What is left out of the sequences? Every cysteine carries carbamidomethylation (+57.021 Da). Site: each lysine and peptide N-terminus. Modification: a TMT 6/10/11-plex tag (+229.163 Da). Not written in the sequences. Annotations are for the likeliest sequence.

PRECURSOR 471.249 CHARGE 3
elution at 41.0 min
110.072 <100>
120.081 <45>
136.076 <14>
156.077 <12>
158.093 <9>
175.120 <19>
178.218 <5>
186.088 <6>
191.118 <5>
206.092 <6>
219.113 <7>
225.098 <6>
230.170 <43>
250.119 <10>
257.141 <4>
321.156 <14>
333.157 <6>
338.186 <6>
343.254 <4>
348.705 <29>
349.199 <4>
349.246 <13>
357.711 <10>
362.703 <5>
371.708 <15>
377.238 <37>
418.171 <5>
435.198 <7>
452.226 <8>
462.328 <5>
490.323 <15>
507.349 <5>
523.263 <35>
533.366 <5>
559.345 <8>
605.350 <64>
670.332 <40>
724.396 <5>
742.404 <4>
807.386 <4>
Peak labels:
110.072	Imm-H
120.081	Imm-F
136.076	Imm-Y
158.093	y1-NH3
175.120	y1
186.088	int AN
191.118	int FA-CO
219.113	int FA
230.170	intact tag
321.156	y2-NH3
333.157	int FAN
338.186	y2
349.246	a1
362.703	b4-H2O^2+
371.708	b4^2+
377.238	b1
435.198	y3-NH3
452.226	y3
462.328	a2
490.323	b2
523.263	y4
605.350	b3
670.332	y5
724.396	b4-H2O
742.404	b4
807.386	y6
ID: FLN(+0.98)HFANYR (secure, 99%)
Modified residues: deamidation on N3; Chemical formula: C64[13C]4H95N16[15N]O16; Calculated mass: 1410.7247 Da; Explained intensity: 82%; Backbone bonds with an ion: 8 of 8; Protein: NADH dehydrogenase [ubiquinone] 1 alpha subcomplex subunit 9, mitochondrial (Ndufa9, Q9DC69); Position in protein: 213-221; Organism: Mus musculus; Order not fixed by the main ion series: none

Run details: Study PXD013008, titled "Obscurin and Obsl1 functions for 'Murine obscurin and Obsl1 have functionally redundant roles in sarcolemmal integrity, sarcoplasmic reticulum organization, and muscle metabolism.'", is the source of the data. Sample: Mus musculus. Sample details: run type: fraction series; material: soleus muscle. The peptides come from proteins digested with trypsin. MS/MS on LTQ Orbitrap Elite, fragmentation by HCD.